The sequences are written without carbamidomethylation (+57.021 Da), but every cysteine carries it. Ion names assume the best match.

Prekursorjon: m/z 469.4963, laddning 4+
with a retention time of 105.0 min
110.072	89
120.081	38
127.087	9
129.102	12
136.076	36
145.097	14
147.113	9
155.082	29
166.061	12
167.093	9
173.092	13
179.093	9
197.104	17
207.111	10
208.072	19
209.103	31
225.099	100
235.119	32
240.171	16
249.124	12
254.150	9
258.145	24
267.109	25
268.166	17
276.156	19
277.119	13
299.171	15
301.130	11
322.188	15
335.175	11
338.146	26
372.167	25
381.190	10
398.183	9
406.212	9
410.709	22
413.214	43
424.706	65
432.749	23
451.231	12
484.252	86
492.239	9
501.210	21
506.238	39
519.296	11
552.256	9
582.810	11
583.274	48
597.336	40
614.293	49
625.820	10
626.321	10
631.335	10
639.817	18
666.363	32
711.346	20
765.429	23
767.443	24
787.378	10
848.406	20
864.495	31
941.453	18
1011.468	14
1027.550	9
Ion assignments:
147.113 y1
276.156 y2
413.214 y3
207.111 y3++
484.252 y4
597.336 y5
299.171 y5++
767.443 y7
864.495 y8
432.749 y8++
1027.550 y9
582.810 y10++
631.335 y11++
225.099 b2
372.167 b3
501.210 b4
614.293 b5
711.346 b6
848.406 b7
424.706 b7++
1011.468 b8
506.238 b8++
583.274 b10++
639.817 b11++
129.102 y1-H2O
258.145 y2-H2O
197.104 a2
127.087 int. PG-CO
155.082 int. PG
209.103 int. AH
235.119 int. PH
249.124 int. FE-CO
267.109 int. HQ[Deamidated]
268.166 int. PGL
277.119 int. FE
301.130 int. HY
322.188 int. LAH
338.146 int. AHQ[Deamidated]
398.183 int. PHY
451.231 int. LAHQ[Deamidated]
552.256 int. PHYPG
110.072 immonium H
120.081 immonium F
136.076 immonium Y
ID: SHFELPHYPGLLAHQ[Deamidated]K, probability 0.99
Mods: deamidation on Q15 | Chemical formula: C88H127N23O23 | Calculated monoisotopic mass: 1873.9475 Da | Explained intensity: 81% | Taxon: Homo sapiens | Precursor neutral mass: 1873.956 Da | Order not fixed by the main ion series: S1-H2

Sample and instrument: The sample is from Homo sapiens. Sample details: material: stimulated saliva; extract: LysC and trypsin digest; method: nano-LC C18 reversed phase, Q Exactive HF, top12 DDA HCD. enzyme=trypsin. Fragmentation mode: HCD.